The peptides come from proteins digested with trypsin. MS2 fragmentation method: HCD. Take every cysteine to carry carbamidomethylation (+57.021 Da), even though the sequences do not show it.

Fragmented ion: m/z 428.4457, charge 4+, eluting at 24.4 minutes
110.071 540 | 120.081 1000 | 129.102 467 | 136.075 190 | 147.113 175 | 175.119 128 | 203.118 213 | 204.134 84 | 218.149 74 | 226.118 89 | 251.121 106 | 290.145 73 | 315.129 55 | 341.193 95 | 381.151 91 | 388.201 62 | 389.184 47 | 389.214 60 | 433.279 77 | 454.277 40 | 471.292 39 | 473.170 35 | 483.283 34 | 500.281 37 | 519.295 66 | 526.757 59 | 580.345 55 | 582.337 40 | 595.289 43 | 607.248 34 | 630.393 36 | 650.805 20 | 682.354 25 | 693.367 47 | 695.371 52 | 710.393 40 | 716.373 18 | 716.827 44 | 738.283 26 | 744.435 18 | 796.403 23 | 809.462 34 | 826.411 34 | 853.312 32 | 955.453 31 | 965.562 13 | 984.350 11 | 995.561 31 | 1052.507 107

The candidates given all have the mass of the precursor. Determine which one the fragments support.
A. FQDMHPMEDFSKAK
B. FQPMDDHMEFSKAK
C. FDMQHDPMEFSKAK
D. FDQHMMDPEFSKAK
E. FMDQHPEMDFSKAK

FMDQHPEMDFSKAK, labeled E. The number of matched b and y ions is 9 for A, 4 for B, 7 for C, 6 for D and 11 for E.

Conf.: 99%
Peaks accounted for: 120.08 imm F, 110.07 imm H, 129.10 y1-H2O, 147.11 y1, 1052.51 y9, 251.12 a2, 381.15 internal DQH, 433.28 y4, 218.15 y2, 526.76 y9 2+, 580.35 y5, 695.37 y6, 716.83 y12 2+, 595.29 y10 2+, 473.17 internal PEMD, 826.41 y7, 955.45 y8, 650.81 y11-NH3 2+